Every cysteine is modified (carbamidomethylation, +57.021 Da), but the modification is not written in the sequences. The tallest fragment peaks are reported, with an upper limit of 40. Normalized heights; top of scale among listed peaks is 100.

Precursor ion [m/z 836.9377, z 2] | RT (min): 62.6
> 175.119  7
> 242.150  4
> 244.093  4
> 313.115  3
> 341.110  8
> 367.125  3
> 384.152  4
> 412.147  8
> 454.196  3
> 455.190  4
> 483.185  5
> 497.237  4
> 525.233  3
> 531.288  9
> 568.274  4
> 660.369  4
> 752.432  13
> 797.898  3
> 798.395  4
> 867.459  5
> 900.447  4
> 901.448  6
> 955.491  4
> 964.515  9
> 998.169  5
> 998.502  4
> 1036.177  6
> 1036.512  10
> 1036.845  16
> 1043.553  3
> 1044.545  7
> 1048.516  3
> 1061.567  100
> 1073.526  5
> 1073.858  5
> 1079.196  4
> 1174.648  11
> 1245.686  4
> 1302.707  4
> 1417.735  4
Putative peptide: AANNGALPPDLSYITR [99%]
Mods: none; Elemental formula: C73H117N21O24; Calculated monoisotopic mass: 1671.8580 Da; Precursor error: +1.7 ppm; Share of listed intensity explained: 56%; Bond coverage: 8 of 15; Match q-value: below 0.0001; Protein's organism: Zalophus californianus; Precursor neutral mass: 1671.861 Da; Order not shown by the fragments: A1-N4, L11-T15
Annotated peaks: y1 = 175.119, internal-GAL = 242.150, y9²⁺ = 531.288, y6 = 752.432, y7 = 867.459, y8 = 964.515, y9-H2O = 1043.553, y9-NH3 = 1044.545, y9 = 1061.567, y10 = 1174.648, y11 = 1245.686, y12 = 1302.707

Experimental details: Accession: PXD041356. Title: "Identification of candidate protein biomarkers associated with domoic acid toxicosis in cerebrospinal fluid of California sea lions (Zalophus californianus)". The specimen is from Zalophus californianus. Post-mortem CSF (100 µg protein) lysed in SDS/TEAB, reduced with DTT, alkylated with chloroacetamide, S-Trap trypsin digestion, C18 cleanup; nano-LC C18 65 min gradient on Orbitrap Fusion Lumos, positive mode, DDA with HCD. The sample: material: cerebrospinal fluid; setting: stranded animals in rehabilitation, collected post-mortem. The digesting enzyme was trypsin. Instrument = Orbitrap Fusion Lumos.